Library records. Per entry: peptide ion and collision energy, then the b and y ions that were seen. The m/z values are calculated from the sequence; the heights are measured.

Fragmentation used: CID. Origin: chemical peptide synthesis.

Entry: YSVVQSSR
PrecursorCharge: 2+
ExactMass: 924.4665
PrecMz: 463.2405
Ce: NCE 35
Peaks
175.119,3 y1+
251.103,37 b2+
262.151,8 y2+
288.659,1 y5++
338.193,14 y6++
349.183,35 y3+
350.171,19 b3+
381.709,1 y7++
449.239,30 b4+
477.242,80 y4+
576.310,100 y5+
577.298,34 b5+
664.330,2 b6+
675.378,97 y6+
762.410,18 y7+

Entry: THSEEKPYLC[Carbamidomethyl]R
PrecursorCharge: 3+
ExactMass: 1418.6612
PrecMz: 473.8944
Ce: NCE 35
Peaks
239.114,19 b2+
326.146,2 b3+
335.150,2 y2+
354.679,35 y5++
405.193,2 b7++
418.726,4 y6++
448.234,8 y3+
455.188,4 b4+
483.247,7 y7++
547.769,6 y8++
584.231,7 b5+
591.285,100 y9++
611.297,6 y4+
708.350,23 y5+
712.326,5 b6+

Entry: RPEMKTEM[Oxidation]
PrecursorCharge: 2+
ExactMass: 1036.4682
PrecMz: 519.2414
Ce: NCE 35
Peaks
166.053,46 y1+
254.161,50 b2+
295.096,15 y2+
372.197,8 b6++
436.718,35 b7++
441.191,4 y7++
655.279,2 y5+
743.387,60 b6+
784.322,35 y6+
872.429,100 b7+

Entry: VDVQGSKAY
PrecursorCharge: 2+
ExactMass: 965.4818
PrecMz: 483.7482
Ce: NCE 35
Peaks
182.081,47 y1+
215.103,21 b2+
253.118,17 y2+
314.171,26 b3+
327.166,4 y6++
357.693,7 b7++
376.701,60 y7++
381.213,9 y3+
393.211,79 b8++
434.214,2 y8++
442.230,26 b4+
468.245,9 y4+
499.251,3 b5+
525.267,100 y5+
586.283,5 b6+
653.325,40 y6+
714.378,20 b7+
752.394,32 y7+
785.415,68 b8+
867.421,8 y8+

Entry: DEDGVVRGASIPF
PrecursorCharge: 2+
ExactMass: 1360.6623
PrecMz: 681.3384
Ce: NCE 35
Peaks
263.139,51 y2+
376.223,3 y3+
463.255,1 y4+
516.194,3 b5+
550.273,4 b11++
598.799,11 b12++
615.262,2 b6+
747.415,3 y7+
771.363,3 b7+
846.483,5 y8+
899.422,8 b9+
986.454,5 b10+
1099.538,100 b11+

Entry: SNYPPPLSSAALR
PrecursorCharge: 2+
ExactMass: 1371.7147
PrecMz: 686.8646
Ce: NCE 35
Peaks
202.082,2 b2+
365.146,8 b3+
407.743,1 y8++
456.269,2 y9++
462.198,1 b4+
504.795,100 y10++
586.327,22 y11++
604.341,2 y6+
814.478,1 y8+
911.531,9 y9+
1008.584,31 y10+

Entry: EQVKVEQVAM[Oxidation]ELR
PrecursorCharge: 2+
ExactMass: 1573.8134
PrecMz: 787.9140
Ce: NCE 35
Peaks
258.108,5 b2+
288.203,16 y2+
357.177,11 b3+
417.246,11 y3+
485.272,5 b4+
564.281,16 y4+
584.340,26 b5+
609.829,21 y10++
635.318,42 y5+
659.363,58 y11++
713.383,16 b6+
723.393,16 y12++
734.387,21 y6+
841.441,11 b7+
862.445,37 y7+
940.510,11 b8+
991.488,100 y8+
1011.547,11 b9+
1090.556,68 y9+
1218.651,21 y10+
1287.625,11 b11+
1317.719,11 y11+
1400.709,5 b12+

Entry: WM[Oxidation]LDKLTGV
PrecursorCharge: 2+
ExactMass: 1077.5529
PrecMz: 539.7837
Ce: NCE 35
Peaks
175.108,13 y2+
276.155,11 y3+
316.684,5 y6++
334.122,31 b2+
389.239,5 y4+
447.206,11 b3+
452.733,11 b7++
481.244,23 b8++
517.334,21 y5+
562.233,4 b4+
632.361,20 y6+
690.328,3 b5+
745.445,100 y7+
803.412,13 b6+
892.481,10 y8+
904.460,19 b7+
961.481,5 b8+

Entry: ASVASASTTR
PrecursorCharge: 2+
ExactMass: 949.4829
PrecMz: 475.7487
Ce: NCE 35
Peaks
159.076,5 b2+
175.119,5 y1+
258.145,23 b3+
276.167,13 y2+
329.182,48 b4+
347.180,2 y7++
377.214,24 y3+
396.714,47 y8++
416.214,16 b5+
440.230,9 y9++
464.246,78 y4+
487.251,14 b6+
535.283,53 y5+
574.283,8 b7+
622.315,100 y6+
675.331,7 b8+
693.353,78 y7+
792.421,13 y8+